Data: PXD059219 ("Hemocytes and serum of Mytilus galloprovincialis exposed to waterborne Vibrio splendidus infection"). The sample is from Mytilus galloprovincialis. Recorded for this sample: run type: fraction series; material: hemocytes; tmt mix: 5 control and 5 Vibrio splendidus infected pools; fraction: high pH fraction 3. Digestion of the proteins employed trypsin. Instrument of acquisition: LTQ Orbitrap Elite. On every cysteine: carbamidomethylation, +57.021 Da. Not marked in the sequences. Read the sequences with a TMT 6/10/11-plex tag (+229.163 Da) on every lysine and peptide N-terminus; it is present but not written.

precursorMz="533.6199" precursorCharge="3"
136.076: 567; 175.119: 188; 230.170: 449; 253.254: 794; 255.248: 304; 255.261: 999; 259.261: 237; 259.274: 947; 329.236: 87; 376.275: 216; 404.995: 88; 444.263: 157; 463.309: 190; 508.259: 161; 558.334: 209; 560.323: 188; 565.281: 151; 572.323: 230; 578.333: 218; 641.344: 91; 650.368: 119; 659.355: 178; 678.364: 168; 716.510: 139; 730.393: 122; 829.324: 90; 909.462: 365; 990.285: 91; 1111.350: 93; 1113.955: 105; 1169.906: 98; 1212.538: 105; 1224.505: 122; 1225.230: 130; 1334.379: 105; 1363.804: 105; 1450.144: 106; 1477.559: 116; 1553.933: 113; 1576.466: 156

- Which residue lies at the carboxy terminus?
  Lysine, written K.

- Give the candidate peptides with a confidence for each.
  VDQSAAGYDSK - 0.99

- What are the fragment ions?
  immonium Y 136.08
whole tag 230.17
b1 329.24
y1 376.28
b2 444.26
y2 463.31
y3-H2O 560.32
b3 572.32
y3 578.33
b4-H2O 641.34
b4 659.36
b5 730.39

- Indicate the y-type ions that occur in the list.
  y1, y2 and y3.

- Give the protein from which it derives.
  Cortactin (MGAL_10B060792, A0A8B6BP95), residues 452 to 462.

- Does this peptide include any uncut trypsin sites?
  Zero missed sites.

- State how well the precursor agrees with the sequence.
  The calculated m/z is 533.6191, so the error is +1.6 ppm.